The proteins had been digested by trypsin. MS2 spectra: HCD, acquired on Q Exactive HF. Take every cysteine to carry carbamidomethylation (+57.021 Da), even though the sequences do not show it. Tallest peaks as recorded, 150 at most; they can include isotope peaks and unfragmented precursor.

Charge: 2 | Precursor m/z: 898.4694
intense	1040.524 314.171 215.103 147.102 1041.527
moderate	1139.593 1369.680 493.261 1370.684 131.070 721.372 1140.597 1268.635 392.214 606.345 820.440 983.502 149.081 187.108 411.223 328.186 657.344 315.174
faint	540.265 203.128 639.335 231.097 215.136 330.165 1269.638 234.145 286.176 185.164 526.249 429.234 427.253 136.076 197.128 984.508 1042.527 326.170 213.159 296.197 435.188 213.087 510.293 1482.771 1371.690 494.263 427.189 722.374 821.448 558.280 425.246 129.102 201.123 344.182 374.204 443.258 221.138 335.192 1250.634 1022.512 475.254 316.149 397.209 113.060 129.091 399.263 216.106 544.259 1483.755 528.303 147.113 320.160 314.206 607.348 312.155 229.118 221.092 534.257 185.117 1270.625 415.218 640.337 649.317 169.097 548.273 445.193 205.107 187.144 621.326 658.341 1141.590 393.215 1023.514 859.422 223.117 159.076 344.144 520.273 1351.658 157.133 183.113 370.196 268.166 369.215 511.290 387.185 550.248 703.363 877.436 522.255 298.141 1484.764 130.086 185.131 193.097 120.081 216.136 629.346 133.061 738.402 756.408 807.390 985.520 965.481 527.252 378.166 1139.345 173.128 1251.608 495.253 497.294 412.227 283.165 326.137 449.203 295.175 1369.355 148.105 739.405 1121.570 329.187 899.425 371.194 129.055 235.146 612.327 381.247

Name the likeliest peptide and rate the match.
VDVLTEVGYVDITGTSK
How sure: 0.99

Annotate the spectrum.
y1-H2O 129.102, y1-NH3 130.086, imm Y 136.076, y1 147.113, int TG 159.076, int VL-CO 185.164, a2 187.108, int GY-CO 193.097, int EV-CO 201.123, int TE-H2O 213.087, int VL 213.159, b2 215.103, b2 iso1 216.106, y2-H2O 216.136, int GY 221.092, int EV 229.118, int TE 231.097, y2 234.145, y2 iso1 235.146, a3 286.176, int VLT-H2O 296.197, int TEV-H2O 312.155, b3 314.171, int VLT 314.206, b3 iso1 315.174, int VGY 320.160, int LTE-H2O 326.170, int DVL 328.186, int DVL iso1 329.187, int TEV 330.165, y3 335.192, int LTE 344.182, y4-H2O 374.204, int YVD 378.166, int TEVG 387.185, y4 392.214, y4 iso1 393.215, a4 399.263, b4 427.253, int DVLT 429.234, int GYVD 435.188, int EVGY 449.203, y5-H2O 475.254, y5 493.261, y5 iso1 494.263, b5-H2O 510.293, b5 528.303, y6 606.345, y6 iso1 607.348, a6 629.346, b6-H2O 639.335, b6-H2O iso1 640.337, b6 657.344, b6 iso1 658.341, y7-H2O 703.363, y7 721.372, y7 iso1 722.374, b7-H2O 738.402, b7-H2O iso1 739.405, b7 756.408, y8 820.440, y8 iso1 821.448, y9 983.502, y9 iso1 984.508, y10-H2O 1022.512, y10-H2O iso1 1023.514, y10 1040.524, y10 iso1 1041.527, y10 iso2 1042.527, y11 1139.593, y11 iso1 1140.597, y12-H2O 1250.634, y12-NH3 1251.608, y12 1268.635, y12 iso1 1269.638, y13 1369.680, y13 iso1 1370.684, y13 iso2 1371.690, y14 1482.771

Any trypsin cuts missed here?
It has none.

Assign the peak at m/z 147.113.
The peak at m/z 147.113 is assigned to y1, which represents the last residue (K), charge 1+.

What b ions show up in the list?
b2, b3, b4, b5, b6 and b7.